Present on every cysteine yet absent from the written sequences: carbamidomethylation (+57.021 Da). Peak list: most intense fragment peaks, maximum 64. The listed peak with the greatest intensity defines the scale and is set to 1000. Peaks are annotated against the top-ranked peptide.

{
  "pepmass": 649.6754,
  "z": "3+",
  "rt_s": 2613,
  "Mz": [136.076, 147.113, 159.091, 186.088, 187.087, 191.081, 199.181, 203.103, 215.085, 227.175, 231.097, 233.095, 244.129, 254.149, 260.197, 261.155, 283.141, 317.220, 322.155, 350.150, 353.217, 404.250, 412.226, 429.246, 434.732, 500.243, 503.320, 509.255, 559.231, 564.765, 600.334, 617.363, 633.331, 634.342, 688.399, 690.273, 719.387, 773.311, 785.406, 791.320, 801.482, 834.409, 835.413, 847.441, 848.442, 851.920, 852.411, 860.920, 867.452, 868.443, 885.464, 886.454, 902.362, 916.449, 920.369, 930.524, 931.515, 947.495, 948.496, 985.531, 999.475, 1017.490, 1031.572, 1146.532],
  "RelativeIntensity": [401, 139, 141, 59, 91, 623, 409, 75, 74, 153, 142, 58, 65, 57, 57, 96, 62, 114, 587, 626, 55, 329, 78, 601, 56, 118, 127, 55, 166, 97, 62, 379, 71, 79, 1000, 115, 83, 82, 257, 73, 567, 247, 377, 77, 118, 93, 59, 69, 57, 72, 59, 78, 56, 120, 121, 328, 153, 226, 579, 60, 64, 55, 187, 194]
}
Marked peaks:
ion	m/z
y1	147.113
internal-AN	186.088
a2	199.181
internal-TE-CO	203.103
internal-MT-H2O	215.085
b2	227.175
internal-TE	231.097
internal-MT	233.095
internal-KD	244.129
y2	260.197
y3	317.220
y4	404.250
b9-H2O^2	500.243
y5	503.320
b9^2	509.255
b10-H2O^2	564.765
y6-NH3	600.334
y6	617.363
y7	688.399
b7	785.406
y8	801.482
b16-H2O^2	835.413
y16-H2O^2	851.920
y16-NH3^2	852.411
y16^2	860.920
b8	916.449
y9	930.524
b9-H2O	999.475
b9	1017.490
y10	1031.572
b10	1146.532
Suggested sequence: IIKDEGEMTEIANVSGLK
Certainty: 99%
Competing matches: none in contention
Modified residues: none
Formula: C83H143N21O30S
Monoisotopic mass: 1946.0030 Da
Precursor error: +0.7 ppm
Matched intensity: 49%
Bonds covered: 12 of 17
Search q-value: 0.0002
Protein's organism: Psylliodes chrysocephalus
Observed mass: 1946.004 Da
Residues the ladder does not order: K3-E7

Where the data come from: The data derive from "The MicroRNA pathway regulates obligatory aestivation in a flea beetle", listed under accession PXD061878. The material is from Psylliodes chrysocephalus. The sample: material: whole body, adult females (pool of 4). Digestion enzyme: trypsin. MS/MS on Q Exactive, fragmentation by HCD.